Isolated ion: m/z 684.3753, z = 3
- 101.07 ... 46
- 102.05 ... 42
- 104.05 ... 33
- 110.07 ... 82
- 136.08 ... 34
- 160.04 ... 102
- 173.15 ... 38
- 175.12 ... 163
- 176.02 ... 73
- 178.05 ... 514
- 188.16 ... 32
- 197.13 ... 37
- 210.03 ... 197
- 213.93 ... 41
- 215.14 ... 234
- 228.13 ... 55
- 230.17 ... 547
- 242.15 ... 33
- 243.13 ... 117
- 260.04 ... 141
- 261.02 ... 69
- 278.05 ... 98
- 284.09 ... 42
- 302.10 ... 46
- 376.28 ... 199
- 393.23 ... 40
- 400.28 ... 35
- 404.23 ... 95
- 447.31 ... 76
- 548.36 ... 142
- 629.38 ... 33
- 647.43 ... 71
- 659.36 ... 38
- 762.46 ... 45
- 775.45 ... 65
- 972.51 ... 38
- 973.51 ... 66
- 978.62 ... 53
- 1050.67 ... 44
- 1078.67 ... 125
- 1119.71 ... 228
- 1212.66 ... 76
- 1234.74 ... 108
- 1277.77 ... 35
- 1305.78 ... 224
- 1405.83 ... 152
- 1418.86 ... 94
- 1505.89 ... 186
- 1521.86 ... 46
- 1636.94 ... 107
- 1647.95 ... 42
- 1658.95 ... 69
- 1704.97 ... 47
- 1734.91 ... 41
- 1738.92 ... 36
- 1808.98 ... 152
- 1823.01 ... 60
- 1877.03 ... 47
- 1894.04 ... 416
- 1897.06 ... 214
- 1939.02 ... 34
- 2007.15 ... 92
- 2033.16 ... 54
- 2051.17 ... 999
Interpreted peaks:
- 102.05: imm(E)
- 104.05: imm(M)
- 215.14: a2
- 230.17: whole tag
- 243.13: b2
- 284.09: int. EGD-H2O
- 302.10: int. EGD
- 376.28: y1
- 447.31: y2
- 548.36: y3
- 647.43: y4
- 659.36: int. ADK(tmt)D
- 762.46: y5
- 1119.71: y6
- 1234.74: y7
- 1305.78: y8
- 1418.86: y9
- 1505.89: y10
- 1636.94: y11
- 1808.98: y13
Best candidate: LEGDMSLADK(tmt)DVTAK(tmt), probability 99%
PTMs: a TMT 6/10/11-plex tag on K10 and a TMT 6/10/11-plex tag on K15
Elemental formula: C82[13C]8H153N19[15N]2O30S
Monoisotopic mass: 2050.1022 Da
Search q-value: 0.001
Source protein: Protein AHNAK2 (AHNAK2, Q8IVF2)
Location: 2300-2314
Organism: Homo sapiens
Precursor neutral mass: 2050.104 Da

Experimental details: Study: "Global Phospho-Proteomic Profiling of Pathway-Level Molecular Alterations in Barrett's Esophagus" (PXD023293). Derived from Homo sapiens. Experimental condition: material: esophageal biopsy; multiplexed: Barrett's esophagus, paired adjacent normal and non-Barrett's control biopsies. Protein digestion was performed with trypsin. Instrument of acquisition: Q Exactive HF-X. Multiply charged fragments may be listed at their singly charged m/z, since the data were charge-deconvoluted.